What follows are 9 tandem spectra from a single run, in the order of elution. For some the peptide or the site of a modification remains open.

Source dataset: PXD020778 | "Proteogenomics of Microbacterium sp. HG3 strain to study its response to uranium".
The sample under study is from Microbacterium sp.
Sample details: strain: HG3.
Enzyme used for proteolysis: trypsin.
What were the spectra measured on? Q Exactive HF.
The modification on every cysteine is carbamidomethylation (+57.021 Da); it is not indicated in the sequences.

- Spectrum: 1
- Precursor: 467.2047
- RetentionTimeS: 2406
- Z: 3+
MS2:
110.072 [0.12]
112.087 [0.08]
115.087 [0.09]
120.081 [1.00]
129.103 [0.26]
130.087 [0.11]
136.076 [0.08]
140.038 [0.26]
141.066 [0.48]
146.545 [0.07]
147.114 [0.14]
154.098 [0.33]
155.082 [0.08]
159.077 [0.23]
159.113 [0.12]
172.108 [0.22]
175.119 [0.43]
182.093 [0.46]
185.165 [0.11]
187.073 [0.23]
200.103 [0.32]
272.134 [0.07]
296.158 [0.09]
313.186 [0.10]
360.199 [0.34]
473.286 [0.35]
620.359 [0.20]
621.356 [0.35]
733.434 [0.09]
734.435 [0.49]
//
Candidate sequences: not identified

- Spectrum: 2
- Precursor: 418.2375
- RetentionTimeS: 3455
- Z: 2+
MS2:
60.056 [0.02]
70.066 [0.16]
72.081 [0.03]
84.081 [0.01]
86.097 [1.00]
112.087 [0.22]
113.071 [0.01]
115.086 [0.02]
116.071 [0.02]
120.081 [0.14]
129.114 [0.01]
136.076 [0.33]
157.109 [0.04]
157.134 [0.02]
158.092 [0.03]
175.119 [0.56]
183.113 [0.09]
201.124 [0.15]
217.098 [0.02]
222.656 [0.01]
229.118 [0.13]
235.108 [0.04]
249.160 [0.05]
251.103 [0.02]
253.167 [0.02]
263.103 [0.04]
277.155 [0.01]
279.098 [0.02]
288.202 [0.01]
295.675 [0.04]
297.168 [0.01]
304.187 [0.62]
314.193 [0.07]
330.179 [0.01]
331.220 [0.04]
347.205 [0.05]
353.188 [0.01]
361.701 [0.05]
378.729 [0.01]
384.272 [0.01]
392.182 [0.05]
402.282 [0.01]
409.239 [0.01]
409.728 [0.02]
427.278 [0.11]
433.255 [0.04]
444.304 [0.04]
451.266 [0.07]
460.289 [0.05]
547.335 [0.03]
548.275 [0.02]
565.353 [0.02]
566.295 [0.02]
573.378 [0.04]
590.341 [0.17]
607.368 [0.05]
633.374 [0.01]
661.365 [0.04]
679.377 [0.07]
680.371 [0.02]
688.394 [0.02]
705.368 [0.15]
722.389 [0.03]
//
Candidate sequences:
1) FDLLATR - low, 50%
2) another sequence or form - low, 50%
What each peak is:
Imm-L/I: 86.097
y1: 175.119
Imm-R-NH3: 112.087
Imm-F: 120.081
y3: 347.205
y4: 460.289
y5: 573.378
y1-H2O: 157.109
b2: 263.103
a2: 235.108
y1-NH3: 158.092
p-NH3++: 409.728
y6: 688.394
y3-NH3: 330.179
Imm-R: 129.114

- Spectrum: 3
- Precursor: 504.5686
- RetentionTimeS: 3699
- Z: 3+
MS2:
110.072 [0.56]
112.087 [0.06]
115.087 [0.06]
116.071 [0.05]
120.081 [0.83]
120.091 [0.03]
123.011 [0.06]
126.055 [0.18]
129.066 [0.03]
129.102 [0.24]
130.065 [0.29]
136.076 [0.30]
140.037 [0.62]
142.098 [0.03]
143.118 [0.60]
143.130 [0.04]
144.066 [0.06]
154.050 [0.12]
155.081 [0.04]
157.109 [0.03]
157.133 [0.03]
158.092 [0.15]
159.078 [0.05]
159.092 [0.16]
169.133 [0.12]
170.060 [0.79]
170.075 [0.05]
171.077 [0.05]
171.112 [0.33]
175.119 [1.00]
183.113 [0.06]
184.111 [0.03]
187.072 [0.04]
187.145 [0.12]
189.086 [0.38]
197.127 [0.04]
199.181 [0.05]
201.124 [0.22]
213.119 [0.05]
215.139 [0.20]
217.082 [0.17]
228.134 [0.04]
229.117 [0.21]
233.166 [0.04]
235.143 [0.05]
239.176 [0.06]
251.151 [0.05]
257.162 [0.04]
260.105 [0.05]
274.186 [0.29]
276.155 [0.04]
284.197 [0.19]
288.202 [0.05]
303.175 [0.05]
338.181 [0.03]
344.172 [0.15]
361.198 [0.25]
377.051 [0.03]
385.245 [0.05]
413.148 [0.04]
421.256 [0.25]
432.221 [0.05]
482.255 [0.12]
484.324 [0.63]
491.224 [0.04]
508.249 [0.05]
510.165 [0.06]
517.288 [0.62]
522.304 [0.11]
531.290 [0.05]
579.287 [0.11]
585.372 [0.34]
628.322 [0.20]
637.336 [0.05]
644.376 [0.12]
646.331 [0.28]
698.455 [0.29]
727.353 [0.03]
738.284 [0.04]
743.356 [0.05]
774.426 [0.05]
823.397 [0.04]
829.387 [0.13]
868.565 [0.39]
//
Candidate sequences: none found

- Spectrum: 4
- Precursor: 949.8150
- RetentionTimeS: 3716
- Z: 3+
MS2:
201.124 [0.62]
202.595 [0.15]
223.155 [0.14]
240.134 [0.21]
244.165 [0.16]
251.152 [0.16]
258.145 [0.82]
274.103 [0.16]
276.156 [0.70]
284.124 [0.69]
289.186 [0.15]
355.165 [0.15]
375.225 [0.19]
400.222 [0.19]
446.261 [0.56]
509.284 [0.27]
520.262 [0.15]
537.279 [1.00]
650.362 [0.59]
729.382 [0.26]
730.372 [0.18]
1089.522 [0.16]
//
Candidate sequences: none found
Several fragments fit a peptide of similar m/z: SIAQHISFANPSYLSREDVPADAVEK (3+), giving b2 201.124, y2 276.156, y3 375.225, b4 400.222, y4 446.261, b5 537.279, b6 650.362, y7 729.382

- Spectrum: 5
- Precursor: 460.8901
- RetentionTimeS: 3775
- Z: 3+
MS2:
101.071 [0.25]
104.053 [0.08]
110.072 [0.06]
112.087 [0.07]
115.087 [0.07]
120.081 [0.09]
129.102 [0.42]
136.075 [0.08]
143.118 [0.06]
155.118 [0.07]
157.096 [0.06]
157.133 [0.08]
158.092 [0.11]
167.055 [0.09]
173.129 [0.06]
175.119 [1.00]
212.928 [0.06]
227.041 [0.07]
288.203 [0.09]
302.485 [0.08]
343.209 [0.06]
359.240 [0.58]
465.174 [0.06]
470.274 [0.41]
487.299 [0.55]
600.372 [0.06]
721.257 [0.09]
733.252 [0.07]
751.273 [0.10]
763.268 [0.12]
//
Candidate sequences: unassigned

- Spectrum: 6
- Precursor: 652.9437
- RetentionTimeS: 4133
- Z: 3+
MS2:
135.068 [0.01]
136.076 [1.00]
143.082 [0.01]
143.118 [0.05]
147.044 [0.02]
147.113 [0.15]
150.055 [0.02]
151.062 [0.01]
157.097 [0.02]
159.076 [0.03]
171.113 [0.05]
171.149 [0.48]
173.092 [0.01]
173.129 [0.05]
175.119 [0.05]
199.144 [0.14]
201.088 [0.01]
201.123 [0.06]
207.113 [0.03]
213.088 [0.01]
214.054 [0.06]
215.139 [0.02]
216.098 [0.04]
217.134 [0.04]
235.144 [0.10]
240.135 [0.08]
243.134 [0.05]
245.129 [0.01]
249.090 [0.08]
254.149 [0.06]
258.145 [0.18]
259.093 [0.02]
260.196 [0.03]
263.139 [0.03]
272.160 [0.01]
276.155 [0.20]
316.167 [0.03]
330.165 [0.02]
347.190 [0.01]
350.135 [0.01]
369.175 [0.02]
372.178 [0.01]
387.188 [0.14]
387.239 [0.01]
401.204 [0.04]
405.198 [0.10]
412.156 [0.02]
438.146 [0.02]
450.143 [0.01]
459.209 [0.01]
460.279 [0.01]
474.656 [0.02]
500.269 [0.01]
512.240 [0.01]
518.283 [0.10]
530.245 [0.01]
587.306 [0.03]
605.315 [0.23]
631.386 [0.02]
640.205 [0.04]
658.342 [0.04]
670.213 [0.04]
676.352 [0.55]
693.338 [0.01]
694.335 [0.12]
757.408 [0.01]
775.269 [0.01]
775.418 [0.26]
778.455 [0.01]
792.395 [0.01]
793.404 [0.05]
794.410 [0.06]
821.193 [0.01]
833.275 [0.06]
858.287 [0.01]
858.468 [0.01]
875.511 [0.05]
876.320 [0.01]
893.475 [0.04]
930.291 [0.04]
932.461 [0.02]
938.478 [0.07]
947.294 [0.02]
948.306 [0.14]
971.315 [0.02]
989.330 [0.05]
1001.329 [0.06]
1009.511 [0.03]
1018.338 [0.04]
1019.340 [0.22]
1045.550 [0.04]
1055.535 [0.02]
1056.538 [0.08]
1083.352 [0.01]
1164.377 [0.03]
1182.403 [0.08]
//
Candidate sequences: none found

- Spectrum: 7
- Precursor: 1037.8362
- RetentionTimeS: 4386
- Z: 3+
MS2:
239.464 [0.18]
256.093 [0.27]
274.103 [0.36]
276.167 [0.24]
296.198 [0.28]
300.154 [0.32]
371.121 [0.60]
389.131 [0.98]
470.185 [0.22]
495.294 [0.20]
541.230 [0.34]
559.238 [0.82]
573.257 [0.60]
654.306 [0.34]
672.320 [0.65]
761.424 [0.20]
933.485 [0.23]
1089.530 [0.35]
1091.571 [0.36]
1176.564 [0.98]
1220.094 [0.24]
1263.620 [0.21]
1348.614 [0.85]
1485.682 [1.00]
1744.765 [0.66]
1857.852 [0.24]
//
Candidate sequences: unassigned

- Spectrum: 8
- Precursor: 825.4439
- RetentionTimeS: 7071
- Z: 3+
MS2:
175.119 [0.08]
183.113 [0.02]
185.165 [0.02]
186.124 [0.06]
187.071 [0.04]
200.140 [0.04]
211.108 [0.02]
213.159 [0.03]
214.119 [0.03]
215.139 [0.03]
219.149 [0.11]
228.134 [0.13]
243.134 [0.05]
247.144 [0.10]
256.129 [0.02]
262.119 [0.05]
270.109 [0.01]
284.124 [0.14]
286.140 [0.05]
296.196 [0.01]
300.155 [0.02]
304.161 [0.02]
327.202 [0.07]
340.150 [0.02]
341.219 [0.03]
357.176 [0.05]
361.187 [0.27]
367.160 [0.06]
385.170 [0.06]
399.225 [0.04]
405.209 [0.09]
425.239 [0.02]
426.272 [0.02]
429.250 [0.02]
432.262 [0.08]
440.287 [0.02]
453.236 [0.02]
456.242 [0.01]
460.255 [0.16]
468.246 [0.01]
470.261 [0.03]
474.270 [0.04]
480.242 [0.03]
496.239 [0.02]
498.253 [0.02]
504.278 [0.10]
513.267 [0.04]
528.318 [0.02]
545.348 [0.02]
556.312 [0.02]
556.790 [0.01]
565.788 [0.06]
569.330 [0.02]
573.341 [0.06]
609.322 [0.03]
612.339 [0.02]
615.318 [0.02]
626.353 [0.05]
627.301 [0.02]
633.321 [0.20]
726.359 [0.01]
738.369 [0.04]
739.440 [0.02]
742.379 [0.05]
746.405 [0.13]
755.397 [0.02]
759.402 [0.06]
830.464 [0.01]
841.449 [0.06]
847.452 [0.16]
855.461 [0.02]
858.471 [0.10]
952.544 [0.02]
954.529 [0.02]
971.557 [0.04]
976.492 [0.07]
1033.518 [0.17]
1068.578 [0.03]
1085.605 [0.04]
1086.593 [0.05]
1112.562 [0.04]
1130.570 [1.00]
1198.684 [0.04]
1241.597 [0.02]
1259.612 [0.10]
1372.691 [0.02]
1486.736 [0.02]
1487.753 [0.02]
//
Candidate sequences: not identified

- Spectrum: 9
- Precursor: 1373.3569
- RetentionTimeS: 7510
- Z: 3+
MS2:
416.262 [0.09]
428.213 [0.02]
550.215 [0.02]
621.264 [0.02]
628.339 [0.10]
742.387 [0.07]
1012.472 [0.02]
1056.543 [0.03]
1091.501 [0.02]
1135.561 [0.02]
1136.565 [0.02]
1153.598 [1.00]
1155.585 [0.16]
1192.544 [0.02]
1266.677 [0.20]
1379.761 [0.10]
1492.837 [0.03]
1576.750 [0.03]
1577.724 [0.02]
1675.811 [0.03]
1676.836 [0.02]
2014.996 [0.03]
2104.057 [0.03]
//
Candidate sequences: not identified
Several fragments fit a peptide of similar m/z: KNDLDEAGTFTVDGLVADAAVGDYDALLLPGGTVNPDQLR (3+), giving y3 416.262, y5 628.339, y6 742.387, y10 1056.543, b10 1091.501, y11 1153.598, b11 1192.544, y12 1266.677, y13 1379.761, b15 1576.750, b16 1675.811